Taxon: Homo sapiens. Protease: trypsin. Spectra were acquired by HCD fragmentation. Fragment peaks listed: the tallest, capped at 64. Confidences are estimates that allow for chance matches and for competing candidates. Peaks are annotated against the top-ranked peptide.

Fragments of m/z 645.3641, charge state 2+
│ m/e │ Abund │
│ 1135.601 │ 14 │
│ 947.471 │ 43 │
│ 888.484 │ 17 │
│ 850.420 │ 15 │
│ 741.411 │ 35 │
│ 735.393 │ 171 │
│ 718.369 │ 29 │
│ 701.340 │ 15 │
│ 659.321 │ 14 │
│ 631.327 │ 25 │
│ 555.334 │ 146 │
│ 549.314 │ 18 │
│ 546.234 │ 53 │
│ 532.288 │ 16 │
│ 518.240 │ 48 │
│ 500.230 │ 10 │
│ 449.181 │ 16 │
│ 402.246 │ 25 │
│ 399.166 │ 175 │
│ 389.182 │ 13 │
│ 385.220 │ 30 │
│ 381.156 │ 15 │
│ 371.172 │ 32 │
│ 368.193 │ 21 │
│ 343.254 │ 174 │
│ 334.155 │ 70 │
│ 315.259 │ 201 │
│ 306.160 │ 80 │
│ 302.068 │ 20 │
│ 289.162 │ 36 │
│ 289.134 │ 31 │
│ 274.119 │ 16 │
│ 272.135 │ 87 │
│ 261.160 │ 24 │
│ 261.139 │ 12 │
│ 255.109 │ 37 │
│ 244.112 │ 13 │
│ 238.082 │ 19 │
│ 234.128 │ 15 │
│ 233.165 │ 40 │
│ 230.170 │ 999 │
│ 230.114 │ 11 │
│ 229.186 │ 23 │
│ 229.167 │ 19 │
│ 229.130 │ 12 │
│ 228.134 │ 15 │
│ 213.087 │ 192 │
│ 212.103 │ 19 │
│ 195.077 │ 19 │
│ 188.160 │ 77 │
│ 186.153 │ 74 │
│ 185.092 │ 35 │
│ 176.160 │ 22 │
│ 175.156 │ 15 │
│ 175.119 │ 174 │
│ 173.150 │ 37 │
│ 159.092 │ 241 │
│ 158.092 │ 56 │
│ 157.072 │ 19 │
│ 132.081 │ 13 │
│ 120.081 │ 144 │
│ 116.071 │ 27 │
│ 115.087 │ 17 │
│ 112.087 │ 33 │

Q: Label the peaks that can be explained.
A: y1 +R at 175.119 | y2 +N at 289.162 | y3 +L at 402.246 | y4 +F at 549.314 | y5 +W at 735.393 | y6 +D at 850.420 | y7 +P at 947.471 | b1 +(tmt)-I at 343.254 | b3 +PD at 555.334 | b4 +W at 741.411 | b5 +F at 888.484 | y1-NH3 at 158.092 | y2-NH3 at 272.135 | y3-NH3 at 385.220 | y4-NH3 at 532.288 | y5-NH3 at 718.369 | a1 at 315.259 | int PDW at 399.166 | int DWF at 449.181 | int PDWF at 546.234 | int PDWFL at 659.321 | immonium R-NH3 at 112.087 | immonium F at 120.081 | immonium W at 159.092 | intact tag at 230.170

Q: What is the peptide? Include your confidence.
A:
1. (tmt)-IPDWFLNR [0.99]

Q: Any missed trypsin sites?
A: Count: 0.

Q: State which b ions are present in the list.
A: b1, b3, b4 and b5.

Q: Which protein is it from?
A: Small ribosomal subunit protein uS13 (RPS18, P62269), residues 79 to 86.